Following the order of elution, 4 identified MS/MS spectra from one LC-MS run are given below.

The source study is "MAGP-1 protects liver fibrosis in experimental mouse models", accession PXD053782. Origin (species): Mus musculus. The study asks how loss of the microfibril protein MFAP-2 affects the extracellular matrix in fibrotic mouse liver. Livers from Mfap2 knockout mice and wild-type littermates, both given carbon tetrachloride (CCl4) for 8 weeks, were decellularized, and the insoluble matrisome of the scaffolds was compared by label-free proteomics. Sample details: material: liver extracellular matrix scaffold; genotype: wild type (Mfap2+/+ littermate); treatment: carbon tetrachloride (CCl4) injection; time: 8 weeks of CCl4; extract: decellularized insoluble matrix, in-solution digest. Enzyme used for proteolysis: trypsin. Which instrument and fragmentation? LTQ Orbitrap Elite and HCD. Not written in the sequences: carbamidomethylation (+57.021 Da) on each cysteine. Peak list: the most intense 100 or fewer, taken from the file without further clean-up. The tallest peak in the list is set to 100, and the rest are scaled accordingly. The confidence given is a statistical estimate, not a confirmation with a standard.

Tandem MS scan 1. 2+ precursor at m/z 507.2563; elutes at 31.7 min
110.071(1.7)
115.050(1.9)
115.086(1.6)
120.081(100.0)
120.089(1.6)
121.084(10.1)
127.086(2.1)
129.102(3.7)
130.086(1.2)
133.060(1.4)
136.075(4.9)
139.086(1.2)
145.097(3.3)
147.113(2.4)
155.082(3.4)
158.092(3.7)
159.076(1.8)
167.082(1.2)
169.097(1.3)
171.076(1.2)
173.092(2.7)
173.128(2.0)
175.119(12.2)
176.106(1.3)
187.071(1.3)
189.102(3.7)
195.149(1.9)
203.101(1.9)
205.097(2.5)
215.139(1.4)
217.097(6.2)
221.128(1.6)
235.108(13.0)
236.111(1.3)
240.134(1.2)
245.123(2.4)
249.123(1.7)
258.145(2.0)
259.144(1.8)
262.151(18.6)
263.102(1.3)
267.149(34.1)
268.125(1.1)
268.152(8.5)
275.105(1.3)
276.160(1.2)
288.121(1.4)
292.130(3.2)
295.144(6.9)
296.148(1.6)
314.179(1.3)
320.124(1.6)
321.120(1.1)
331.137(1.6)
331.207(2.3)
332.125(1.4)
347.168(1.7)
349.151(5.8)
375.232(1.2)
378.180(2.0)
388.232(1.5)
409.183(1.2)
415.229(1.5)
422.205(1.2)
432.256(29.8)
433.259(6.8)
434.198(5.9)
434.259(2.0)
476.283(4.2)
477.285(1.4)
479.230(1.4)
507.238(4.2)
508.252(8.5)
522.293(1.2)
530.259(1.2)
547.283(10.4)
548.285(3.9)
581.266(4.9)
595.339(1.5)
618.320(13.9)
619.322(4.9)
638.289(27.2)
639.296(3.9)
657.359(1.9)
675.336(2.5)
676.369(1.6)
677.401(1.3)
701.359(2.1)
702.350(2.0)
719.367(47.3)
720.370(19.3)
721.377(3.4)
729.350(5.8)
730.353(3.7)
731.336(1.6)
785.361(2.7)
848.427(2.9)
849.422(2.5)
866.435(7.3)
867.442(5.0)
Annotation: 175.119 [y1 +R] | 331.207 [y3 +GV] | 432.256 [y4 +T] | 547.283 [y5 +D] | 618.320 [y6 +A] | 719.367 [y7 +T] | 866.435 [y8 +F] | 295.144 [b2 +FF] | 158.092 [y1-NH3] | 314.179 [y3-NH3] | 415.229 [y4-NH3] | 530.259 [y5-NH3] | 701.359 [y7-H2O] | 848.427 [y8-H2O] | 378.180 [b3-H2O] | 267.149 [a2] | 145.097 [internal TA-CO] | 155.082 [internal TA-H2O] | 159.076 [internal TG] | 173.092 [internal TA] | 187.071 [internal AD] | 221.128 [internal FT-CO] | 240.134 [internal TGV-H2O] | 249.123 [internal FT] | 258.145 [internal TGV] | 288.121 [internal TAD] | 120.081 [imm. F] | 121.084 [imm. F iso1] | 268.152 [a2 iso1] | 296.148 [b2 iso1] | 433.259 [y4 iso1] | 434.259 [y4 iso2] | 548.285 [y5 iso1] | 619.322 [y6 iso1] | 720.370 [y7 iso1] | 721.377 [y7 iso2] | 867.442 [y8 iso1]
Hits:
1. FFTADTGVR 0.99
Error: +0.2 ppm
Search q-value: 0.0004
Observed mass: 1012.498 Da

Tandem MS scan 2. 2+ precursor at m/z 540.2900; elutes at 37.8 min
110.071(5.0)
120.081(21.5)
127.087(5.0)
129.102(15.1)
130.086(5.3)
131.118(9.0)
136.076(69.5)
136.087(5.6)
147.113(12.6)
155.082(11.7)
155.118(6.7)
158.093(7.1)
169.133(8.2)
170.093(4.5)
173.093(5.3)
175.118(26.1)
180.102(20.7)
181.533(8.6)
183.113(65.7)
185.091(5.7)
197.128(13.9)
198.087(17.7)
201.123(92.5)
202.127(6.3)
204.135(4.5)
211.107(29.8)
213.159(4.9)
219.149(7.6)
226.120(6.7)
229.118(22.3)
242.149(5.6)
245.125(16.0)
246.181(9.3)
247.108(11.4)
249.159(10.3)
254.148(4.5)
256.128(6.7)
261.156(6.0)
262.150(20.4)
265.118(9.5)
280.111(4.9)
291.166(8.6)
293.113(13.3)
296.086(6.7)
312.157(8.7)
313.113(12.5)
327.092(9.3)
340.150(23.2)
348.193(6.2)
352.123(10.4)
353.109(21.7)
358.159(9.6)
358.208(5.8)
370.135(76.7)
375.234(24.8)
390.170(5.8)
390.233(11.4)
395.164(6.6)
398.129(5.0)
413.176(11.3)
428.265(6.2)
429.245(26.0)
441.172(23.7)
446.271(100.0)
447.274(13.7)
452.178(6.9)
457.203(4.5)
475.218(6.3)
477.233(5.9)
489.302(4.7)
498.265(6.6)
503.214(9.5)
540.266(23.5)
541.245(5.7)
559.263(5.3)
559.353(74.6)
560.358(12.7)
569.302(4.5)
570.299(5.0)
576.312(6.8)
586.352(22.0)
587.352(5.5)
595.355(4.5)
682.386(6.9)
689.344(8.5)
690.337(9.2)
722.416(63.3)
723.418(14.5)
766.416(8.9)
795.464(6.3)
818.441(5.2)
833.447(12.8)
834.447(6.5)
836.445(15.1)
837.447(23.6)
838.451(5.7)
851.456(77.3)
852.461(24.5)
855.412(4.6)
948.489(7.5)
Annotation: 175.118 [y1 +R] | 262.150 [y2 +S] | 375.234 [y3 +L] | 446.271 [y4 +A] | 559.353 [y5 +I] | 722.416 [y6 +Y] | 851.456 [y7 +E] | 229.118 [b2 +EV] | 358.159 [b3 +E] | 158.093 [y1-NH3] | 245.125 [y2-NH3] | 358.208 [y3-NH3] | 428.265 [y4-H2O] | 429.245 [y4-NH3] | 833.447 [y7-H2O] | 211.107 [b2-H2O] | 340.150 [b3-H2O] | 503.214 [b4-H2O] | 201.123 [a2] | 265.118 [internal EY-CO] | 293.113 [internal EY] | 348.193 [internal YIA] | 477.233 [internal EYIA] | 136.076 [imm. Y] | 202.127 [a2 iso1] | 447.274 [y4 iso1] | 560.358 [y5 iso1] | 723.418 [y6 iso1] | 834.447 [y7-H2O iso1] | 852.461 [y7 iso1]
Hits:
1. EVEYIALSR 0.99
Error: -0.4 ppm
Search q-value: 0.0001
Observed mass: 1078.565 Da
Further peaks fit a co-eluting peptide: TPCTVSCNIPVVSGK, 3+, precursor 540.27. Ions: 147.113 [y1] | 204.135 [y2] | 291.166 [y3] | 390.233 [y4] | 489.302 [y5] | 586.352 [y6]

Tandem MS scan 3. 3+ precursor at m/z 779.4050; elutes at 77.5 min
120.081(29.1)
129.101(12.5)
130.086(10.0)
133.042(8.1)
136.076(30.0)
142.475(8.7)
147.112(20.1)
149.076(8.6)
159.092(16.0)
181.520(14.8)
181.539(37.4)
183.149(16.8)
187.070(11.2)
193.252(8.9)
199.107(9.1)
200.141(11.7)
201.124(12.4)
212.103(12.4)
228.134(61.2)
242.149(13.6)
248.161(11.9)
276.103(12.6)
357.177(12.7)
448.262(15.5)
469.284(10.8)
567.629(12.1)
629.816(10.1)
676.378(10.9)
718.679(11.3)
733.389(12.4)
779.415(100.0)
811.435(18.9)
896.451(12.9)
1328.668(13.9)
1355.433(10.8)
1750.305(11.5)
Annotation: 147.112 [y1 +K] | 448.262 [y4 +AVM] | 733.389 [y7 +EGV] | 896.451 [y8 +Y] | 228.134 [b2 +VQ] | 811.435 [b7] | 129.101 [y1-H2O] | 130.086 [y1-NH3] | 200.141 [a2] | 357.177 [internal IQD] | 136.076 [imm. Y]
Hits:
1. VQLNIQDLLQM[+15.9949]QYEGVAVMK 0.90
Error: +0.7 ppm
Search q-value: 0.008
Observed mass: 2335.193 Da

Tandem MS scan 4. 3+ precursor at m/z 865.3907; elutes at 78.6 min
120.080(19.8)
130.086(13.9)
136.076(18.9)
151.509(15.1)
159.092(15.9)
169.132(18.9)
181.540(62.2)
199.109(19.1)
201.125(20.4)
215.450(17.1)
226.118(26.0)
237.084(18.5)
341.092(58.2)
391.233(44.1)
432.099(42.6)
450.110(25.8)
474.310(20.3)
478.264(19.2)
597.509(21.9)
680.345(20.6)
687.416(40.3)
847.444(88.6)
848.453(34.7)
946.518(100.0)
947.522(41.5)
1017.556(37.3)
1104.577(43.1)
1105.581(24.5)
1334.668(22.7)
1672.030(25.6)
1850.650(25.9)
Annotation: 474.310 [y4] | 687.416 [y7 +AAA] | 847.444 [y8 +C] | 946.518 [y9 +V] | 1017.556 [y10 +A] | 1104.577 [y11 +S] | 1334.668 [y13 +ET] | 450.110 [b3 +ECC] | 432.099 [b3-H2O] | 391.233 [internal PPPV] | 478.264 [internal PPPVS] | 848.453 [y8 iso1] | 947.522 [y9 iso1] | 1105.581 [y11 iso1]
Hits:
1. ECCMPPPVSMAETSAVCAAASVLR 0.90
Error: +1.4 ppm
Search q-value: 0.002
Observed mass: 2593.150 Da